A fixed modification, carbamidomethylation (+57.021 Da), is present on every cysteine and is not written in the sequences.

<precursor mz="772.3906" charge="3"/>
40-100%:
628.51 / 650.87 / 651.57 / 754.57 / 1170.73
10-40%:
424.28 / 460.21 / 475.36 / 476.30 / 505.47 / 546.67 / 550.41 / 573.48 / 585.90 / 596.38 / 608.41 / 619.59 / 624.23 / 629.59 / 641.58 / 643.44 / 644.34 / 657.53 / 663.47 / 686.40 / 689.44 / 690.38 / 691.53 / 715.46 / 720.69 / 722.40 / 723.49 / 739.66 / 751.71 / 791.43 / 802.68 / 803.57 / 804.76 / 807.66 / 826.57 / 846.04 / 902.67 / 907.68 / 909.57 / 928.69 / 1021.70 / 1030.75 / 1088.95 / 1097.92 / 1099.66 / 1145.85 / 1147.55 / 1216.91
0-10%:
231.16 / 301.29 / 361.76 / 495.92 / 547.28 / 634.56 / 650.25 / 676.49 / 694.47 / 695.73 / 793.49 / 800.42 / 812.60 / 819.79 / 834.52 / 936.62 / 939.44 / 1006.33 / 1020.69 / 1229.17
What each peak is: 720.69 -> y(6); 807.66 -> y(7) +S; 1145.85 -> y(10) +PLQ; 573.48 -> y(10)++; 1216.91 -> y(11) +A; 902.67 -> y(16)++; 1099.66 -> b(10); 550.41 -> b(10)++; 1170.73 -> b(11) +A; 585.90 -> b(11)++; 634.56 -> b(12)++ +P; 928.69 -> b(17)++; 1030.75 -> y(9)-H2O; 694.47 -> b(7)-NH3
Ranked matches: {"VFGAHQACEVAPLQSIFQGQK": "99%"}
Modifications: only the fixed ones; Molecular formula: C103H159N29O30S; Explained intensity: 22%; Bond coverage: 7 of 20; From protein: E3 ubiquitin-protein ligase TRIM63 (Trim63, Q38HM4); Position in protein: 147-167; Species: Mus musculus; Neutral mass: 2314.150 Da; Order not shown by the fragments: V1-H5, Q6-V10, L13-Q14, I16-F17, Q18-K21

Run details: The sample was obtained from Mus musculus. The protease used was trypsin. Peptides were fragmented with CID and the spectra were recorded on LTQ Orbitrap Elite. Expect fragment mass errors of up to 0.5 m/z.